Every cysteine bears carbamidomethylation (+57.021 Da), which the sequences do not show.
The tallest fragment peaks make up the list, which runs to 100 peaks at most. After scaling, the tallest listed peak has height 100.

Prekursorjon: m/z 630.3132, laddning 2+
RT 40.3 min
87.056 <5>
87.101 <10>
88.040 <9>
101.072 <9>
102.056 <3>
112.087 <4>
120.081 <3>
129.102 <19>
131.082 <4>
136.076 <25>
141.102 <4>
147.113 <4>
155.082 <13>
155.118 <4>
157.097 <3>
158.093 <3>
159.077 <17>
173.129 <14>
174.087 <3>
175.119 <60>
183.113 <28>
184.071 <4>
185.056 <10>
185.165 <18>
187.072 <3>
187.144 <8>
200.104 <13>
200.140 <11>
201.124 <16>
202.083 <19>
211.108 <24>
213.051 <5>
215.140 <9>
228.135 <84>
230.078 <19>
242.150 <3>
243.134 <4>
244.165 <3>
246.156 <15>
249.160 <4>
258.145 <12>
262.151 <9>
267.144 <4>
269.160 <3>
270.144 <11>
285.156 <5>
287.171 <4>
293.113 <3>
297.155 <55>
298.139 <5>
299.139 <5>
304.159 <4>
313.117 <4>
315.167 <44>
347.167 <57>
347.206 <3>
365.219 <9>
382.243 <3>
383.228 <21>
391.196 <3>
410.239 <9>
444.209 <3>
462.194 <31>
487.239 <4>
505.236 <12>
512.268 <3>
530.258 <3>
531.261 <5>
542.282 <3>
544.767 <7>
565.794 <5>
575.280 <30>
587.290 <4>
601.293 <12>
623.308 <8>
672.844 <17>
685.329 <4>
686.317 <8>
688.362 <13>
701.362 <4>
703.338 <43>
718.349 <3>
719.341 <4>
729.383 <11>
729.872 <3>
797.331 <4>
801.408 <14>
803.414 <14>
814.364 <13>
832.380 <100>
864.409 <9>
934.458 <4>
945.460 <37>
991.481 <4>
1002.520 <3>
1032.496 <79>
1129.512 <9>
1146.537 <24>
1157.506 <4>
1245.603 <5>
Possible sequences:
1. INSIEQLDGDR (near certain)
Modified residues: none | Formula: C51H86N16O21 | Theoretical neutral mass: 1258.6153 Da | Intensity explained: 64% | Bonds covered: 9 of 10 | Protein match: PD-(D/E)XK motif protein (Pden_2089, A1B3T7) | Neutral mass: 1258.612 Da
Labelled peaks: {"y7+": 832.380, "b2+": 228.135, "y9+": 1032.496, "y1+": 175.119, "y3+": 347.167, "b3-H2O+": 297.155, "b3+": 315.167, "y6+": 703.338, "y8+": 945.460, "y4+": 462.194, "y5+": 575.280, "int(SI-H2O)": 183.113, "b2-NH3+": 211.108, "y10+": 1146.537, "int(NS)": 202.083, "int(SI)": 201.124, "int(SI-CO)": 173.129, "y7-H2O+": 814.364, "a2+": 200.140, "Imm-Q": 101.072, "int(IE-CO)": 215.140, "b4-H2O+": 410.239, "y10-NH3+": 1129.512, "Imm-D": 88.040, "y6-NH3+": 686.317, "Imm-N": 87.056, "b3-NH3+": 298.139, "y6-H2O+": 685.329, "Imm-R-NH3": 112.087, "int(NS-H2O)": 184.071, "int(IE)": 243.134, "a3+": 287.171, "int(QL)": 242.150, "Imm-E": 102.056, "int(NS-CO)": 174.087, "int(NSIE)": 444.209, "y1-NH3+": 158.093}

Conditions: The sample comes from Paracoccus denitrificans PD1222. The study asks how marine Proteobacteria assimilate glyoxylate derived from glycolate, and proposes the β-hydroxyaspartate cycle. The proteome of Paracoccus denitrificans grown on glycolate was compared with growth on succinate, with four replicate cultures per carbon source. Recorded for this sample: strain: PD1222; material: cells; time: mid-exponential phase; extract: SDS lysate, tryptic peptides (SP3). The digesting enzyme was trypsin. Instrument: Q Exactive.